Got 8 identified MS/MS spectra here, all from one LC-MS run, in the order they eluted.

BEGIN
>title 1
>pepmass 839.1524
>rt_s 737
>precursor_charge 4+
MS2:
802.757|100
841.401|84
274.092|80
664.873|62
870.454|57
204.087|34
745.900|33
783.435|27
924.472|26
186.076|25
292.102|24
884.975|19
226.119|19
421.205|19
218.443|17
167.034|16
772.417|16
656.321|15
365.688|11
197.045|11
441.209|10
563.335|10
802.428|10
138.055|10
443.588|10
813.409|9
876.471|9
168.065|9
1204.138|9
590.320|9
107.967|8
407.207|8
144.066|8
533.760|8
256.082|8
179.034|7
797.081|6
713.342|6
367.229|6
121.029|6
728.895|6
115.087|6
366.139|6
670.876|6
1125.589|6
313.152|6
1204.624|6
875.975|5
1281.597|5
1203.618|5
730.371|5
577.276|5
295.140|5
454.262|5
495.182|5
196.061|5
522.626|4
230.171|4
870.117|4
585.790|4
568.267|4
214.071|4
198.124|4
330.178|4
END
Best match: (+229.16)-HSSDGQPQSQPPTRGPSGK(+229.16) + O-linked sugar of composition HexNAc1Hex1NeuAc2 (+947.323 Da) (site open)
Estimated confidence: probable
Next best: -
Labelled peaks:
138.055 HexNAc fragment
144.066 HexNAc fragment
168.065 HexNAc-2H2O
186.076 HexNAc-H2O
198.124 int QP-CO
204.087 HexNAc
226.119 int QP
230.171 intact tag
274.092 NeuAc-H2O
292.102 NeuAc
295.140 int PQS-H2O
313.152 int PQS
366.139 HexHexNAc
367.229 b1
421.205 b6²⁺
441.209 int QPQS
454.262 b2
522.626 y13³⁺
533.760 b8²⁺
563.335 y9²⁺
568.267 b9-H2O²⁺
577.276 b9²⁺
656.321 b4
670.876 y11²⁺
713.342 b5
783.435 y13²⁺
802.757 Y0³⁺
813.409 a6
841.401 b6
870.454 Y1³⁺
875.975 y15²⁺
876.471 y15²⁺ M+1
1281.597 b10

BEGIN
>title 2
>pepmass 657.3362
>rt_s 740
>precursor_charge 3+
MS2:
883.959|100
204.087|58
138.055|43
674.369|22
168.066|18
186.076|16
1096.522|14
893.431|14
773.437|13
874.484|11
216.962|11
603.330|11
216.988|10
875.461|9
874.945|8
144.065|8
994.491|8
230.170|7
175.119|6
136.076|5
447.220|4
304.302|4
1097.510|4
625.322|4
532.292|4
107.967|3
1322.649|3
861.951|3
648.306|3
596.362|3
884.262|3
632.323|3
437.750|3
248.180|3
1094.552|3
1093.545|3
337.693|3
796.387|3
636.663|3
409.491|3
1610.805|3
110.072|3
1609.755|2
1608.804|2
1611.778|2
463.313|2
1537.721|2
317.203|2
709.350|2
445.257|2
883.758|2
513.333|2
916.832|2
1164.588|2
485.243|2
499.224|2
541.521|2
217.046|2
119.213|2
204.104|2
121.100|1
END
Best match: (+229.16)-SQSAAVTPSSTTSSAR plus O-linked sugar of composition HexNAc1 (+203.079 Da), site not determined
Estimated confidence: probable
Next best: -
Labelled peaks:
138.055 HexNAc fragment
144.065 HexNAc fragment
168.066 HexNAc-2H2O
175.119 y1
186.076 HexNAc-H2O
204.087 HexNAc
230.170 intact tag
317.203 b1
445.257 b2
447.220 y9²⁺
532.292 b3
603.330 b4
674.369 b5
709.350 y7
773.437 b6
796.387 y8
874.484 b7
883.959 Y0²⁺
893.431 y9
994.491 y10
1093.545 y11
1094.552 y11 M+1
1164.588 y12
1322.649 y14

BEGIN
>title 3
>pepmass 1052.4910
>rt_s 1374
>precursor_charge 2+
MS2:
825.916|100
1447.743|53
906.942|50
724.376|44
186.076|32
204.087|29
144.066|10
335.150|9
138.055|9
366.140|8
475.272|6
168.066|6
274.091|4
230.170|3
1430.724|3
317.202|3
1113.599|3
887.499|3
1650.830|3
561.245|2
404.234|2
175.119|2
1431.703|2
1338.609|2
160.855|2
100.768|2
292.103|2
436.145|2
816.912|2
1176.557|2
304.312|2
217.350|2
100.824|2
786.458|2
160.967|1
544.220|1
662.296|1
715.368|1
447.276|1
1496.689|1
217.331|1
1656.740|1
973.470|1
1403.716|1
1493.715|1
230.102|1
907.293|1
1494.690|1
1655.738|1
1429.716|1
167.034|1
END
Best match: (+229.16)-SSAPTITPEC(+57.02)R with O-linked sugar of composition HexNAc1Hex1NeuAc1 (+656.228 Da) (unlocalised)
Estimated confidence: probable
Next best: -
Labelled peaks:
138.055 HexNAc fragment
144.066 HexNAc fragment
168.066 HexNAc-2H2O
175.119 y1
186.076 HexNAc-H2O
204.087 HexNAc
230.170 intact tag
274.091 NeuAc-H2O
292.103 NeuAc
317.202 b1
335.150 y2
366.140 HexHexNAc
404.234 b2
447.276 a3
475.272 b3
544.220 y4-NH3
561.245 y4
662.296 y5
724.376 Y0²⁺
786.458 b6
825.916 Y1²⁺
887.499 b7
973.470 y8
1113.599 b9
1447.743 Y0
1650.830 Y1

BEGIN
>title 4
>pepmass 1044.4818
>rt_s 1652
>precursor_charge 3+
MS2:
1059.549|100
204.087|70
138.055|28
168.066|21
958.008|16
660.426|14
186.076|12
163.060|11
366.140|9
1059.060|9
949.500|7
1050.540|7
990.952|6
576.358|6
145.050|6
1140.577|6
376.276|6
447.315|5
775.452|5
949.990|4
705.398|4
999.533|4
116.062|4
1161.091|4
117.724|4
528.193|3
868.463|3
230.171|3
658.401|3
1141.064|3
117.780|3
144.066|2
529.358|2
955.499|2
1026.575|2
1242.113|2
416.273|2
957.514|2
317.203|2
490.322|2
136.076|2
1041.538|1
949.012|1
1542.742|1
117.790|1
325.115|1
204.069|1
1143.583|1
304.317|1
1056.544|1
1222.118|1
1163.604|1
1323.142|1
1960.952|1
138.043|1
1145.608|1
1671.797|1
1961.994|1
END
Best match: (+229.16)-SVLEN(+1216.42)STSYEEAK(+229.16)
Estimated confidence: probable
Next best: -
Modified residues: a TMT 6/10/11-plex tag on the N-terminus, an N-glycan of composition HexNAc2Hex5 on N5 and a TMT 6/10/11-plex tag on K13 | Molecular formula: C123[13C]8H213N19[15N]2O65 | Bonds covered: 12 of 12 | From protein: Acid ceramidase (Asah1, Q6P7S1)
Labelled peaks:
136.076 Imm-Y
138.055 HexNAc fragment
144.066 HexNAc fragment
168.066 HexNAc-2H2O
186.076 HexNAc-H2O
204.087 HexNAc
230.171 intact tag
317.203 b1
366.140 HexHexNAc
376.276 y1
416.273 b2
447.315 y2
528.193 Hex2HexNAc
529.358 b3
576.358 y3
658.401 b4
705.398 y4
868.463 y5
955.499 y6
958.008 Y0²⁺
1056.544 y7
1059.549 Y1²⁺
1143.583 y8
1161.091 Y2²⁺
1242.113 Y3²⁺
1323.142 Y4²⁺

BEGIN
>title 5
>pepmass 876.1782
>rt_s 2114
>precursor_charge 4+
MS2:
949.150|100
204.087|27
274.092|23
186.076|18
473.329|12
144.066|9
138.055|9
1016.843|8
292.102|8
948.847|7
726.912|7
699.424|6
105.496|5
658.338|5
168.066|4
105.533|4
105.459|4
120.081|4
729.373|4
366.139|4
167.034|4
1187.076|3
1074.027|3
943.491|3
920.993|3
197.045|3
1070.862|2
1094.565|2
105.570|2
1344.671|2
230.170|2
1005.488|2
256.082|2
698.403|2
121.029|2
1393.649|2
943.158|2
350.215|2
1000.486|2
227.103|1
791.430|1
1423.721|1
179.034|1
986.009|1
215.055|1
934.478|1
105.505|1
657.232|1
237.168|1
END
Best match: (+229.16)-GQQDAFEGTTEGPRPQAFPEPK(+229.16) with O-linked sugar of composition HexNAc1Hex1NeuAc1 (+656.228 Da); the site is not settled
Estimated confidence: probable
Next best: -
Labelled peaks:
120.081 Imm-F
138.055 HexNAc fragment
144.066 HexNAc fragment
168.066 HexNAc-2H2O
186.076 HexNAc-H2O
204.087 HexNAc
227.103 int PE
230.170 intact tag
237.168 y2²⁺
274.092 NeuAc-H2O
292.102 NeuAc
350.215 y4²⁺
366.139 HexHexNAc
473.329 y2
657.232 HexHexNAcNeuAc
658.338 b4
698.403 y10²⁺
699.424 y4
726.912 y11²⁺
729.373 b5
791.430 y12²⁺
920.993 y15²⁺
949.150 Y0³⁺
1000.486 b17²⁺
1005.488 b7
1016.843 Y1³⁺
1074.027 b18²⁺
1094.565 y18²⁺
1187.076 b20²⁺
1393.649 b11

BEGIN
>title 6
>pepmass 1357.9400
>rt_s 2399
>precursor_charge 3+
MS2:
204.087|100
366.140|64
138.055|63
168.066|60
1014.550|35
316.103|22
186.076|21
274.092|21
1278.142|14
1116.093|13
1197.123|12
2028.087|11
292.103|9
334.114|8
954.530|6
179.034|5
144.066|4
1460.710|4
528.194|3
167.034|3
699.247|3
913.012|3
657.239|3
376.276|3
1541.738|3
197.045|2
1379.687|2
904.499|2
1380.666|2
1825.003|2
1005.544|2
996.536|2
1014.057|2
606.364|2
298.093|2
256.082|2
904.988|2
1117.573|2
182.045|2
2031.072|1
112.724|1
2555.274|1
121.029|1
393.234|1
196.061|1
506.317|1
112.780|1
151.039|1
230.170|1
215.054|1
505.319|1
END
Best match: (+229.16)-YLN(+2245.80)ETQQLTEK(+229.16) at M+1
Estimated confidence: probable
Next best: -
Modified residues: a TMT 6/10/11-plex tag on the N-terminus, an N-glycan of composition HexNAc5Hex4NeuAc2 on N3 and a TMT 6/10/11-plex tag on K11 | Molecular formula: C161[13C]8H274N24[15N]2O87 | Bonds covered: 5 of 10
Labelled peaks:
138.055 HexNAc fragment
144.066 HexNAc fragment
168.066 HexNAc-2H2O
186.076 HexNAc-H2O
204.087 HexNAc
230.170 intact tag
274.092 NeuAc-H2O
292.103 NeuAc
366.140 HexHexNAc
376.276 y1
393.234 b1
505.319 y2
506.317 b2
528.194 Hex2HexNAc
606.364 y3
657.239 HexHexNAcNeuAc
913.012 Y0²⁺
1014.550 Y1²⁺
1116.093 Y2²⁺
1197.123 Y3²⁺
1278.142 Y4²⁺
1825.003 Y0
2028.087 Y1
2555.274 Y4

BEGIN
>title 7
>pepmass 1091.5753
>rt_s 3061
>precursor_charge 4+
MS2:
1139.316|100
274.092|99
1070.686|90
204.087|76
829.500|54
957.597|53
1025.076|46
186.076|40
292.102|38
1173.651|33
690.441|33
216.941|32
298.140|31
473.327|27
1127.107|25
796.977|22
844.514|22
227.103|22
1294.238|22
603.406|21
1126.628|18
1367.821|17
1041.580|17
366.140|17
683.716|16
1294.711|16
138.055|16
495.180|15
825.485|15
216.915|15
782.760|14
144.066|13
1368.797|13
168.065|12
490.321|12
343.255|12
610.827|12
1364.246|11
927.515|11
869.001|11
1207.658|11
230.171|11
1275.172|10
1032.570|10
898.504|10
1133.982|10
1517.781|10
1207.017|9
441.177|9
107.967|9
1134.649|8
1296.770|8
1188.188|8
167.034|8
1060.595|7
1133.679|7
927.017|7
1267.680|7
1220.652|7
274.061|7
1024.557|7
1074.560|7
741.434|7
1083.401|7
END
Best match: (+229.16)-LFISPGLLPEAPSQSGPPK(+229.16)PDPTGTPK(+229.16) with O-linked sugar of composition HexNAc1Hex1NeuAc2 (+947.323 Da); the site is not settled
Estimated confidence: probable
Next best: -
Labelled peaks:
138.055 HexNAc fragment
144.066 HexNAc fragment
168.065 HexNAc-2H2O
186.076 HexNAc-H2O
204.087 HexNAc
227.103 int PE
230.171 intact tag
274.092 NeuAc-H2O
292.102 NeuAc
298.140 int PEA
343.255 b1
366.140 HexHexNAc
473.327 y2
490.321 b2
603.406 b3
683.716 y16³⁺
690.441 b4
782.760 y19³⁺
796.977 y11²⁺
825.485 y12²⁺
829.500 y6
844.514 b6
869.001 y13²⁺
927.515 y7-NH3
957.597 b7
1024.557 y8-NH3
1025.076 y16²⁺
1041.580 y8
1060.595 y17²⁺
1070.686 b8
1139.316 Y0³⁺
1173.651 y19²⁺
1188.188 b19²⁺
1207.017 Y1³⁺
1294.238 b21²⁺
1296.770 b10
1367.821 b11

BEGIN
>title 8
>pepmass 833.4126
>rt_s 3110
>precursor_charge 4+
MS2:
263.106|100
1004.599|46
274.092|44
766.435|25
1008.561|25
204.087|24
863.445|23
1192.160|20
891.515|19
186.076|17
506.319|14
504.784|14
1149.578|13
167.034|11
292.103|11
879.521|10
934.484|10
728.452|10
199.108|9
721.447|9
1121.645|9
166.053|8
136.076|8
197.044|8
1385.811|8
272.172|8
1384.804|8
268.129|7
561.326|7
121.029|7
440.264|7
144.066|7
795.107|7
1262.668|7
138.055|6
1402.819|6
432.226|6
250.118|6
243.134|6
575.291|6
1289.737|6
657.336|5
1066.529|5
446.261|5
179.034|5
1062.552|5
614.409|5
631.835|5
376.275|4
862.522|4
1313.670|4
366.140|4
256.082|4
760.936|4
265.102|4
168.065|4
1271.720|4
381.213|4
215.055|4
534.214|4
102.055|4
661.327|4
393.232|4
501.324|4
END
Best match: (+229.16)-YLPYLELLSQAPTANAHPR plus O-linked sugar of composition HexNAc1Hex1NeuAc2 (+947.323 Da), site not determined
Estimated confidence: probable
Next best: -
Labelled peaks:
102.055 Imm-E
136.076 Imm-Y
138.055 HexNAc fragment
144.066 HexNAc fragment
168.065 HexNAc-2H2O
186.076 HexNAc-H2O
199.108 int PT
204.087 HexNAc
243.134 int LE
272.172 y2
274.092 NeuAc-H2O
292.103 NeuAc
366.140 HexHexNAc
393.232 b1
432.226 y8²⁺
506.319 b2
575.291 y11²⁺
631.835 y12²⁺
766.435 b4
795.107 Y0³⁺
863.445 y8
879.521 b5
934.484 y9
1008.561 b6
1062.552 y10
1121.645 b7
1149.578 y11
1192.160 Y0²⁺
1262.668 y12

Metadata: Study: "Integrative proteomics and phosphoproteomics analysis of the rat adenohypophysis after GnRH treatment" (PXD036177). Species: Rattus norvegicus. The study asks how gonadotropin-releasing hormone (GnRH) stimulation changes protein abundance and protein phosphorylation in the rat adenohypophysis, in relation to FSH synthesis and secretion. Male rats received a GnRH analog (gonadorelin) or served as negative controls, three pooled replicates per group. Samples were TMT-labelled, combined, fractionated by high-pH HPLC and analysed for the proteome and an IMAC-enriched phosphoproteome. Adenohypophysis lysed in 8 M urea, reduced, alkylated, trypsin digested, TMT labelled, high-pH reverse-phase fractionated, IMAC phosphopeptide enrichment; EASY-nLC 1200 nanoLC coupled to Q Exactive HF-X, DDA, MaxQuant. Sample details: material: adenohypophysis; multiplexed conditions: negative control and GnRH (gonadorelin) treated. Enzyme used for proteolysis: trypsin. The experiment used HCD for fragmentation.